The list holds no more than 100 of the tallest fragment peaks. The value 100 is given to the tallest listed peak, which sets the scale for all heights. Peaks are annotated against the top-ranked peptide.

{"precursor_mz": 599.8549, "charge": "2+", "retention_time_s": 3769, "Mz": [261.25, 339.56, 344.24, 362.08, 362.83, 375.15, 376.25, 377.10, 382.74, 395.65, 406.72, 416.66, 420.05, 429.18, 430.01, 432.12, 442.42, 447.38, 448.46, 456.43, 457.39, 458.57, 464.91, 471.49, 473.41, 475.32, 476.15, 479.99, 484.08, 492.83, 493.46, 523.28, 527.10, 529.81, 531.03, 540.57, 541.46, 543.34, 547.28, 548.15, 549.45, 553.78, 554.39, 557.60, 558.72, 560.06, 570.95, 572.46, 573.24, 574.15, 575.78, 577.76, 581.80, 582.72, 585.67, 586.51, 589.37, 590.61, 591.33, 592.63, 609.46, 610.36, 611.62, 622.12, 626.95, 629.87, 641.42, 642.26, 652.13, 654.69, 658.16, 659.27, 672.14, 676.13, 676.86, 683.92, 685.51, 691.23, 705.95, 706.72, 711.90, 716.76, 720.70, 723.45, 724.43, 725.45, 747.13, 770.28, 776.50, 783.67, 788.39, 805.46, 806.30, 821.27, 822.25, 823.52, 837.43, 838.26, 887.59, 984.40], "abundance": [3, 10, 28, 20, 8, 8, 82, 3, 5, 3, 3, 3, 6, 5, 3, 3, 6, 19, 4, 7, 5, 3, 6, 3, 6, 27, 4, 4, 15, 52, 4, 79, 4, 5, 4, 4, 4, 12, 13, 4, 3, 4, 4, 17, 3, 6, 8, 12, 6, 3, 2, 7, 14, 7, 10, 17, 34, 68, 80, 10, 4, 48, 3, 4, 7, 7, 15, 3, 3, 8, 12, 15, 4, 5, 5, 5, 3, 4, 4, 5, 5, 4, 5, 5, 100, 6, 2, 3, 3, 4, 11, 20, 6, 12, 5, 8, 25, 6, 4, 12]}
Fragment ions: 376.25 -> y1 +K(+229.16), 523.28 -> y2 +F, 610.36 -> y3 +S, 724.43 -> y4 +N, 837.43 -> y5 +L, 492.83 -> y6++ +F, 543.34 -> y7++ +T, 362.08 -> b3 +LTF, 475.32 -> b4 +L, 589.37 -> b5 +N, 823.52 -> b7 +SF, 344.24 -> b3-H2O, 659.27 -> b6-NH3, 805.46 -> b7-H2O, 590.61 -> precursor-H2O++, 377.10 -> y1 13C, 476.15 -> b4 13C, 725.45 -> y4 13C, 838.26 -> y5 13C
Candidate: LTFLNSFK(+229.16) - 0.99
PTMs: a TMT 6/10/11-plex tag on K8; Calculated monoisotopic mass: 1197.6960 Da; Precursor mass error: -0.7 ppm; Matched intensity: 53%; Bond coverage: 7 of 7; Observed mass: 1197.695 Da; Order taken from the database: none

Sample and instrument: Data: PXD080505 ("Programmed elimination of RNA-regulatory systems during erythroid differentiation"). Species listed for the study: Homo sapiens and Mus musculus. The peptides result from digestion with trypsin. Fragmentation method: CID. The fragment scans are low resolution (about ±0.5 m/z).